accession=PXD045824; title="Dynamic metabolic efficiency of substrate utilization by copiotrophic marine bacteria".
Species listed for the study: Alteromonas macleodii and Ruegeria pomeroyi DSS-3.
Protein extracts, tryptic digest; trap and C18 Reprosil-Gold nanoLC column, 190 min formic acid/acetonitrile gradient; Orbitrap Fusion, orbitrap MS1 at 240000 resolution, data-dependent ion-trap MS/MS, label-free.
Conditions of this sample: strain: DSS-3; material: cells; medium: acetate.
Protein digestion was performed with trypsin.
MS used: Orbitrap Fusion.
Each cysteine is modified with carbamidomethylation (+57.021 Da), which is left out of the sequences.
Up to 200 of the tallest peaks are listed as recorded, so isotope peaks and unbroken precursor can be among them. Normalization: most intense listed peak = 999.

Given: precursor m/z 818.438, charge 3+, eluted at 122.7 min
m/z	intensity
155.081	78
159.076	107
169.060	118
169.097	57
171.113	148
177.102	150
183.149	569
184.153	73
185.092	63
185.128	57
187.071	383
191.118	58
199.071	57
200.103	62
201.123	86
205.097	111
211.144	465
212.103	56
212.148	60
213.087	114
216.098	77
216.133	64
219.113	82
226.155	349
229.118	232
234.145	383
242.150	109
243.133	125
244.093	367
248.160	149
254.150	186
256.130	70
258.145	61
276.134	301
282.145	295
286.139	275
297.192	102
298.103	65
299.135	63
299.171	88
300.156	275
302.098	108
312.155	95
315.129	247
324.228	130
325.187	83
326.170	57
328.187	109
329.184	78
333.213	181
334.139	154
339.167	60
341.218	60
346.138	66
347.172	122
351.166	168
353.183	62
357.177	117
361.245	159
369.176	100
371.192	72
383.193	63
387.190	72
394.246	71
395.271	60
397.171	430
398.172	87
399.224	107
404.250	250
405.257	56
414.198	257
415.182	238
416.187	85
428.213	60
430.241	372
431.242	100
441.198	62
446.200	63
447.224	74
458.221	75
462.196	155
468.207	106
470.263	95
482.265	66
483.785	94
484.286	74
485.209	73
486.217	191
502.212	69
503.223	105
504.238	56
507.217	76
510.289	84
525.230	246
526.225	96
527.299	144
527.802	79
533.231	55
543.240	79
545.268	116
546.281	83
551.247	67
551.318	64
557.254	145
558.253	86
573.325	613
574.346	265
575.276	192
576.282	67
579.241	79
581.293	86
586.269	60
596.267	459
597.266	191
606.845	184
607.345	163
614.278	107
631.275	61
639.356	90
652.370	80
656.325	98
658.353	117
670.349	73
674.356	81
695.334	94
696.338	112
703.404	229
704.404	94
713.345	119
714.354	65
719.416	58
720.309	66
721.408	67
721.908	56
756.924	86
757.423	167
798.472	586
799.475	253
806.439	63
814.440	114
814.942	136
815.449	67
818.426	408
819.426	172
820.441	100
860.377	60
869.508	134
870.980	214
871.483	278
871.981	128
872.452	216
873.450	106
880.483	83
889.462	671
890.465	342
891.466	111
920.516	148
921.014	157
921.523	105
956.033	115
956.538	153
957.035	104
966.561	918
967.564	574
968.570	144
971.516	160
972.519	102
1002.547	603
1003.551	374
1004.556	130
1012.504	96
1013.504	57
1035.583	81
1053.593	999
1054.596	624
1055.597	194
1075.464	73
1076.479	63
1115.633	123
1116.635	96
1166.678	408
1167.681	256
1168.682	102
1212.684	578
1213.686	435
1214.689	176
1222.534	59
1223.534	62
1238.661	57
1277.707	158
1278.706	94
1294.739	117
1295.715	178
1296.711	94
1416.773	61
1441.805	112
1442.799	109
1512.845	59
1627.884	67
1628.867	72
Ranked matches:
* EGLDQAVLDAFQISPAPKPDLTK [very strong]
Modified residues: none | Calculated monoisotopic mass: 2452.2850 Da | Intensity explained: 47% | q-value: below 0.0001 | Residues the ladder does not order: E1-G2, P17-K18, P19-D20, T22-K23
Interpreted peaks: y2+ at 248.16, y3+ at 361.25, y5+ at 573.33, y7+ at 798.47, y8+ at 869.51, y9+ at 966.56, y9++ at 483.79, y10+ at 1053.59, y10++ at 527.30, y11+ at 1166.68, y12+ at 1294.74, y13+ at 1441.81, y13++ at 721.41, y14+ at 1512.85, y14++ at 756.92, y15++ at 814.44, y16++ at 870.98, y17++ at 920.52, y18++ at 956.03, b2+ at 187.07, b3+ at 300.16, b4+ at 415.18, b5+ at 543.24, b6+ at 614.28, b7+ at 713.35, b10+ at 1012.50, y10-H2O+ at 1035.58, y12-NH3+ at 1277.71, y12-NH3++ at 639.36, b2-H2O+ at 169.06, b3-H2O+ at 282.15, b4-H2O+ at 397.17, b5-H2O+ at 525.23, b6-H2O+ at 596.27, b7-H2O+ at 695.33, a2+ at 159.08, a4+ at 387.19, internal SPA at 256.13, internal APK at 297.19, internal QAV at 299.17, internal DQA at 315.13, internal PDL at 326.17, internal VLD at 328.19, internal QIS at 329.18, internal DAF at 334.14, internal AFQ at 347.17, internal SPAP at 353.18, internal LDQ at 357.18, internal PAPK at 394.25, internal AVLD at 399.22, internal GLDQ at 414.20, internal LDQA at 428.21, internal LDAF at 447.22, internal DAFQ at 462.20, internal PKPDL at 551.32, internal PKPDLT at 652.37, b4-H2O+ iso1 at 398.17, b4+ iso1 at 416.19, y9++ iso1 at 484.29, y10++ iso1 at 527.80, b6-H2O+ iso1 at 597.27, b7+ iso1 at 714.35, y13++ iso1 at 721.91, y7+ iso1 at 799.48, y15++ iso1 at 814.94, y15++ iso2 at 815.45, y16++ iso1 at 871.48, y16++ iso2 at 871.98, y17++ iso1 at 921.01, y17++ iso2 at 921.52, y18++ iso1 at 956.54, y18++ iso2 at 957.04, y9+ iso1 at 967.56, y9+ iso2 at 968.57, b10+ iso1 at 1013.50, y10+ iso1 at 1054.60, y10+ iso2 at 1055.60, y11+ iso1 at 1167.68, y11+ iso2 at 1168.68, y12-NH3+ iso1 at 1278.71, y13+ iso1 at 1442.80
Another precursor seems to contribute: GDIESFAGTSAGFPIIADEGLAVSK/3 at m/z 818.08, with y2+ at 234.15, b3+ at 286.14, y3+ at 333.21, y4+ at 404.25, b5+ at 502.21, y7+ at 703.40, y8+ at 818.43, y9+ at 889.46, y10+ at 1002.55, y11+ at 1115.63, y12+ at 1212.68, y14+ at 1416.77